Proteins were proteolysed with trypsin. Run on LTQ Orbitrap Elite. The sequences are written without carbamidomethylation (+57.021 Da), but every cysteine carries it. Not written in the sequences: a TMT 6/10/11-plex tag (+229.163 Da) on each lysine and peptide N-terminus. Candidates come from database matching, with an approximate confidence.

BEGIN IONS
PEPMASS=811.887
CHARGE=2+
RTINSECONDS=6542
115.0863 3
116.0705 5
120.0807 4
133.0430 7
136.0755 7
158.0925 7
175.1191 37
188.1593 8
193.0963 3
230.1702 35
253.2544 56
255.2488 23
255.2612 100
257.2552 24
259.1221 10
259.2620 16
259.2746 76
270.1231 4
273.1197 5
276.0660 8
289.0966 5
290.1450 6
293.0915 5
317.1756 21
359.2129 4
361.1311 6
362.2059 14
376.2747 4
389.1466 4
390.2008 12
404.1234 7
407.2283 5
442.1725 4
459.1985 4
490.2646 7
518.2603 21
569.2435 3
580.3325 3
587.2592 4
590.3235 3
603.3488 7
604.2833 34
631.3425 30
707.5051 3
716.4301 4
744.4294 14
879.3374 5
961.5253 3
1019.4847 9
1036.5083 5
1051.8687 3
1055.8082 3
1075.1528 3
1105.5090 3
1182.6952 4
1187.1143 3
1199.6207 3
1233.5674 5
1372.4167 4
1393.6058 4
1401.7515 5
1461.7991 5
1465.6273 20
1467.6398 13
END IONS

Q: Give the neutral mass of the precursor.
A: Take the m/z, subtract 1.00728, multiply what remains by 2, and you get 1621.759 Da.

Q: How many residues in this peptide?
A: 10 residues in total.

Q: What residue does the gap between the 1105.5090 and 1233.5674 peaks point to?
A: The match is glutamine (Q): gap 128.0584, residue mass 128.0586.

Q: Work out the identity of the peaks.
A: Imm-C(cam) = 133.0430, y1-NH3 = 158.0925, y1 = 175.1191, cleaved tag = 230.1702, y2-NH3 = 273.1197, y2 = 290.1450, a1 = 362.2059, ICD internal = 389.1466, b1 = 390.2008, CDQ internal = 404.1234, y3-NH3 = 459.1985, a2 = 490.2646, b2 = 518.2603, y4-NH3 = 587.2592, a3 = 603.3488, y4 = 604.2833, b3 = 631.3425, a4 = 716.4301, b4 = 744.4294, y6 = 879.3374, b6 = 1019.4847, y8 = 1105.5090, y9 = 1233.5674

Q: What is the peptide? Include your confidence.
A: CQLICDQWDR
Confidence in the match: 0.99
Lower-ranked matches: none close

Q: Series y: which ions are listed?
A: y1, y2, y4, y6, y8 and y9.